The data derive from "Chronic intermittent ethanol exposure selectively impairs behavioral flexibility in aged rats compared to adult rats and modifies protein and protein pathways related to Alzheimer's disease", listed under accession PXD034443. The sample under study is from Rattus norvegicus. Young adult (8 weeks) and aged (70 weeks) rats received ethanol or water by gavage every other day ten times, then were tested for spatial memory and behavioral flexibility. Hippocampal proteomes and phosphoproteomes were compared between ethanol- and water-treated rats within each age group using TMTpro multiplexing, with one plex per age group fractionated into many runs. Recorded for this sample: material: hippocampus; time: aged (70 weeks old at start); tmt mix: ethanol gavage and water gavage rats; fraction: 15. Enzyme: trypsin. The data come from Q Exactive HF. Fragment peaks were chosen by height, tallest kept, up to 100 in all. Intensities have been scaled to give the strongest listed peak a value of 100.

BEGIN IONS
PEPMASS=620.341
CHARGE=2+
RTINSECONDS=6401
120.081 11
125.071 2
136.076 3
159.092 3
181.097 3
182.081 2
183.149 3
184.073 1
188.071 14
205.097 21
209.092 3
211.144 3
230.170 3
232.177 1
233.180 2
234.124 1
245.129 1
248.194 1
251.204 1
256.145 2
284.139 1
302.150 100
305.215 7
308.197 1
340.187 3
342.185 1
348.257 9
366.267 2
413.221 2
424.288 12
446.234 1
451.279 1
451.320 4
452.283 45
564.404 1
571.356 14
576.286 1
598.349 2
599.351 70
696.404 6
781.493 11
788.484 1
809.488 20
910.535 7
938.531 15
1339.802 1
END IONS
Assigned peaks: y1 = 205.10 | y2 = 302.15 | b1 = 452.28 | b2 = 599.35 | b3 = 696.40 | b4 = 809.49 | b5 = 938.53 | y2-H2O = 284.14 | a1 = 424.29 | a2 = 571.36 | a4 = 781.49 | a5 = 910.54 | int. PL-CO = 183.15 | int. PL = 211.14 | int. FP = 245.13 | int. PLE = 340.19 | F immonium = 120.08 | W immonium = 159.09 | cleaved tag = 305.22
Hits:
1. [+304.2071]-FFPLEPW: 0.99
Elemental formula: C58[13C]7H87N9[15N]2O13 | Calculated mass: 1238.6660 Da | Share of listed intensity explained: 84% | Specificity: one end was not made by the enzyme | Order not shown by the fragments: none